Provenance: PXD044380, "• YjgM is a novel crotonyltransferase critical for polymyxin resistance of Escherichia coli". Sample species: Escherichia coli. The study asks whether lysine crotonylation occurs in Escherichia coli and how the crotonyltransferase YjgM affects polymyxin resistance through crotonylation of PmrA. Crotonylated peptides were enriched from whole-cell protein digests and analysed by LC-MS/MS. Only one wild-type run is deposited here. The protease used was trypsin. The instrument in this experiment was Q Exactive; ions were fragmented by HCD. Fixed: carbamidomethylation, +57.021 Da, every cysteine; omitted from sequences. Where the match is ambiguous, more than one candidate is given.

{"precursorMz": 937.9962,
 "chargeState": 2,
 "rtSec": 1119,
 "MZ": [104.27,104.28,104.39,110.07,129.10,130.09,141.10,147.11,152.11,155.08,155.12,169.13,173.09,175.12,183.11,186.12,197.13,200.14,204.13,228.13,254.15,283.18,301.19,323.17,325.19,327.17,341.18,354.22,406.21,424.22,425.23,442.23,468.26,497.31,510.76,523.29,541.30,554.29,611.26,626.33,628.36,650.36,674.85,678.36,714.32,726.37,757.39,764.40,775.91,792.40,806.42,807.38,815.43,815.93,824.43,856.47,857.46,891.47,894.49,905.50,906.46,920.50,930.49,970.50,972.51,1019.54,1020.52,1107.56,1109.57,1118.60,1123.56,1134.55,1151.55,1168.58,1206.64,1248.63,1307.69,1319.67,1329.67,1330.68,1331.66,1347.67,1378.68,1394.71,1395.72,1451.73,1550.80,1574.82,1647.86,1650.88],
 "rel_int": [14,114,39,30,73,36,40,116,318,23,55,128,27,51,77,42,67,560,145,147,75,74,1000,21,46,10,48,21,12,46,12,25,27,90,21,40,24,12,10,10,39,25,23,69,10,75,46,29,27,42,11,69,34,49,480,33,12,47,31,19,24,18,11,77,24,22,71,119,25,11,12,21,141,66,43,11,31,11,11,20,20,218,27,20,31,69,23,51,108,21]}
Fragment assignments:
y1 +K: 147.11
y2 +G: 204.13
y3 +P: 301.19
y4 +K[Crotonyl]: 497.31
y6 +EM: 757.39
y7 +V: 856.47
y8 +N: 970.50
y9 +H: 1107.56
y10 +V: 1206.64
y11 +T: 1307.69
y12 +S: 1394.71
y13 +G: 1451.73
y13(2+): 726.37
y14 +V: 1550.80
y14(2+): 775.91
y15 +P: 1647.86
y15(2+): 824.43
b2 +NI: 228.13
b3 +P: 325.19
b10: 1019.54
b11 +V: 1118.60
b13 +EM: 1378.68
b14 +K[Crotonyl]: 1574.82
y1-18: 129.10
y1-17: 130.09
y2-18: 186.12
y3-18: 283.18
y15-18(2+): 815.43
y15-17(2+): 815.93
a2: 200.14
PG internal: 155.08
PV-28 internal: 169.13
PV internal: 197.13
PVG internal: 254.15
PVGS internal: 341.18
PVGST internal: 442.23
PVGSTV internal: 541.30
imm(H): 110.07
y12 isotope: 1395.72
Candidates:
  NIPVGSTVHNVEMK[Crotonyl]PGK | 99%
Chemical formula: C82H135N23O25S
Theoretical neutral mass: 1873.9720 Da
Precursor mass error: +3.1 ppm
Intensity explained: 66%
Protein match: Large ribosomal subunit protein uL2 (rplB, P60424)
Position in protein: 134-150
Protein's organism: Escherichia coli